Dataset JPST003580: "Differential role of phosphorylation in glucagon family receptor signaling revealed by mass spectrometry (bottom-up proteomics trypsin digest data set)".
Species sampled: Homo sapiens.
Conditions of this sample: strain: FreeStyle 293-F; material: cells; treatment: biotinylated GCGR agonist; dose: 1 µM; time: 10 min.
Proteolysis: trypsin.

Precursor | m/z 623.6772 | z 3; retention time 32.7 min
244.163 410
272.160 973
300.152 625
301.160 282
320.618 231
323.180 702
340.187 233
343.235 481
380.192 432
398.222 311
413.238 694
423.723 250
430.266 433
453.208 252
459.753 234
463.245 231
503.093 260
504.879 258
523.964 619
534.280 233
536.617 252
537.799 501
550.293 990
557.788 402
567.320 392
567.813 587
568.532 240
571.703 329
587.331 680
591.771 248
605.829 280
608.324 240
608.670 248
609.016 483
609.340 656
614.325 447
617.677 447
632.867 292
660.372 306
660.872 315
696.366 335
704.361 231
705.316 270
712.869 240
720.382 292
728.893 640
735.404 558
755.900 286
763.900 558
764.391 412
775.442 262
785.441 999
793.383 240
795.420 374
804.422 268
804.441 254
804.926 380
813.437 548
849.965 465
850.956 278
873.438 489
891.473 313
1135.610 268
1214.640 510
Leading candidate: [+57.0215]-IELHGKPIEVEHSVPK, 0.85
Modified residues: carbamidomethylation on the N-terminus | Calculated monoisotopic mass: 1868.0156 Da | Precursor error: -3.1 ppm | Matched intensity: 59% | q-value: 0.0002 | Source protein: Insulin-like growth factor 2 mRNA-binding protein 3 (IGF2BP3, O00425) | Protein positions: 61-76 | Protein's organism: Homo sapiens
Ion assignments: y2 244.163, a2 272.160, b2 300.152, internal HGK 323.180, internal PIE 340.187, y3 343.235, internal ELH 380.192, y7^2 398.222, b3 413.238, y4 430.266, internal VEHS 453.208, y14^3 523.964, b9^2 537.799, b4 550.293, y5 567.320, y10^2 567.813, b10^2 587.331, parent-H2O^3 617.677, y12^2 660.372, y12^2+i 660.872, y6 696.366, b12^2 720.382, y13^2 728.893, b6 735.404, b13^2 763.900, y14^2 785.441, b14-H2O^2 804.422, b14-NH3^2 804.926, b14^2 813.437, y15^2 849.965